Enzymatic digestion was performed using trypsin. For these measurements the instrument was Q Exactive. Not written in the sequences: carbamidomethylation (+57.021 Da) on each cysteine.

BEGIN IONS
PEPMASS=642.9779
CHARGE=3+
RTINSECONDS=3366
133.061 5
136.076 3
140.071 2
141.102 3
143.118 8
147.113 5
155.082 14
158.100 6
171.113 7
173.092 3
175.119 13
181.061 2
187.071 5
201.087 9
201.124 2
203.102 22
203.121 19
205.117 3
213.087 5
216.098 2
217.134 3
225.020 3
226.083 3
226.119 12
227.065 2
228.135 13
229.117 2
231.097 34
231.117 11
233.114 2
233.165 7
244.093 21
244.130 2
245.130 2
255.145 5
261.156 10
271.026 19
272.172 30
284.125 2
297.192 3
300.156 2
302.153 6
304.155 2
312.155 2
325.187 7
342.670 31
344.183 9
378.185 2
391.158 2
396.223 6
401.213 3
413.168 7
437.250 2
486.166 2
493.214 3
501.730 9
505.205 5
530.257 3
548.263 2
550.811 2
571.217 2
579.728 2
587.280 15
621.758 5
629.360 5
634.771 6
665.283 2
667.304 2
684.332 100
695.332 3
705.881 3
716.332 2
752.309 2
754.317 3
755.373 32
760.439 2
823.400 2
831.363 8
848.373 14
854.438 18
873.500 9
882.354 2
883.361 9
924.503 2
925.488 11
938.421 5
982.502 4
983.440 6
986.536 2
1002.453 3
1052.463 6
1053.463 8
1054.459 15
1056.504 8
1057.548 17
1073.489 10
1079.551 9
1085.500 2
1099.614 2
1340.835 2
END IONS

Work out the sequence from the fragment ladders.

For precursor m/z 642.9779 and charge 3+: neutral mass 1925.912 Da.

The y-ion series, read from the C-terminus, with a start of 19.018 (water plus a proton):
y1 175.119: +156.101 = R
y2 272.172: +97.053 = P
y3 401.213: +129.041 = E
y4 530.257: +129.044 = E
y5 587.280: +57.023 = G
y6 684.332: +97.052 = P
y7 755.373: +71.041 = A
y8 854.438: +99.065 = V
y? 982.502: +128.064 = tentatively Q, or A + G, order unknown
y? 1079.551: +97.049 = P
Gap between the last y ion and the whole peptide (MH+): 847.37 = a gap of unknown composition

b series, N-terminal end first, starting from the mass of a proton (1.007):
b2 231.097: +230.090 = tentatively E + T, or M + V, order unknown
b3 344.183: +113.086 = L/I
b? 848.373: +504.190 = a gap of unknown composition
b? 1002.453: +154.080 = tentatively G + P, order unknown
b? 1073.489: +71.036 = A

b 1002.453 plus y 982.502 differs from the neutral mass plus two protons by 57.03 = G

Combined: [230.090]L[504.190]PGAVAPGEEPR. These steps give only the mass of each gap. L stands for leucine or isoleucine, which have the same mass.

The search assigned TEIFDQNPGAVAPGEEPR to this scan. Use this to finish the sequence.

230.090 Da is TE, whose residues add up to 230.090.
504.190 Da is FDQN, whose residues add up to 504.197.
Calculated mass 1925.912 Da; observed 1925.912 Da.

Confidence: 99%
Ions assigned:
- int(AV-CO), 143.118
- int(PG), 155.082
- int(AV), 171.113
- y1, 175.119
- int(GE), 187.071
- a2, 203.102
- b2-H2O, 213.087
- int(DQ-CO), 216.098
- int(PGA), 226.119
- int(GAV), 228.135
- b2, 231.097
- int(DQ), 244.093
- y2-NH3, 255.145
- y2, 272.172
- int(PGE), 284.125
- int(PGAV), 325.187
- y6^2, 342.670
- b3, 344.183
- y7^2, 378.185
- int(PGAVA), 396.223
- y3, 401.213
- int(PGEE), 413.168
- int(FDQN), 505.205
- y4, 530.257
- y5, 587.280
- y6-NH3, 667.304
- y6, 684.332
- b6-H2O, 716.332
- y7, 755.373
- b7-NH3, 831.363
- b7, 848.373
- y8, 854.438
- y10, 982.502
- b9, 1002.453
- b10, 1073.489
- y11, 1079.551